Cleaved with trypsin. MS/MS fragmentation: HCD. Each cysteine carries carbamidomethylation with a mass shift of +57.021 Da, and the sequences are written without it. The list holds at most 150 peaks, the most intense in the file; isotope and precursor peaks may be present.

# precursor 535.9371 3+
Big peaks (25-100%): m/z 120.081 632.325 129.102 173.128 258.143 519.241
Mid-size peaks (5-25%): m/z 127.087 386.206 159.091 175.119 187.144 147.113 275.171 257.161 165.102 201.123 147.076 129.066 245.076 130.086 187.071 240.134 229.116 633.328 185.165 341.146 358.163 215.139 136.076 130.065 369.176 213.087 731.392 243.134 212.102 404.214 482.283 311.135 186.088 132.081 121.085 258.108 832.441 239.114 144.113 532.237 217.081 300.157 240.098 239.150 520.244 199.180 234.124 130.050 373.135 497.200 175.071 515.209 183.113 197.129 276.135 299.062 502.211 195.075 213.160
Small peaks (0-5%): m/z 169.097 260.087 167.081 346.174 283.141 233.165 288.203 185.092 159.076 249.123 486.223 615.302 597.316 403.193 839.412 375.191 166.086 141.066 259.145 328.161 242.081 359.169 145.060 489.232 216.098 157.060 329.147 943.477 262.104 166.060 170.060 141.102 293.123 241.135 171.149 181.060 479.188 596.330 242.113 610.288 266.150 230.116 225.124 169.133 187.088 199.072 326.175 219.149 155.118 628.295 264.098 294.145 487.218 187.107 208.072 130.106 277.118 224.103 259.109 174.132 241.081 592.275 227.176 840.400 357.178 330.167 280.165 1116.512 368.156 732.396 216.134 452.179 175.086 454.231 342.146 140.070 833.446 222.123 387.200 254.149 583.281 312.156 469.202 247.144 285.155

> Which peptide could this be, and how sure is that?
SSK[Carbamyl]GELETVLDEQK
Confidence: 90%
Not ruled out: -

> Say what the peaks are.
y5 at 632.325 | y1-H2O at 129.102 | y2-NH3 at 258.143 | y4 at 519.241 | y3-H2O at 386.206 | y1 at 147.113 | y2 at 275.171 | y2-H2O at 257.161 | a2 at 147.076 | y1-NH3 at 130.086 | y5+i at 633.328 | int(LDE) at 358.163 | y6 at 731.392 | y3 at 404.214 | b5-NH3²⁺ at 258.108 | y7 at 832.441 | b5 at 532.237 | int(GEL) at 300.157 | y4+i at 520.244 | int(DEQ) at 373.135 | b2 at 175.071 | b5-NH3 at 515.209 | y4-NH3 at 502.211 | b3 at 346.174 | int(LDEQ) at 486.223 | y5-NH3 at 615.302 | b4 at 403.193 | y2-NH3+i at 259.145 | b3-H2O at 328.161 | int(LDE)+i at 359.169 | b2-H2O at 157.060 | b3-NH3 at 329.147 | y8-H2O at 943.477 | b6-NH3 at 628.295 | int(ETV) at 330.167 | y6+i at 732.396 | y7+i at 833.446 | int(ETV-H2O) at 312.156

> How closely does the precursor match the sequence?
The mass error is +0.1 ppm, as the calculated m/z is 535.9371.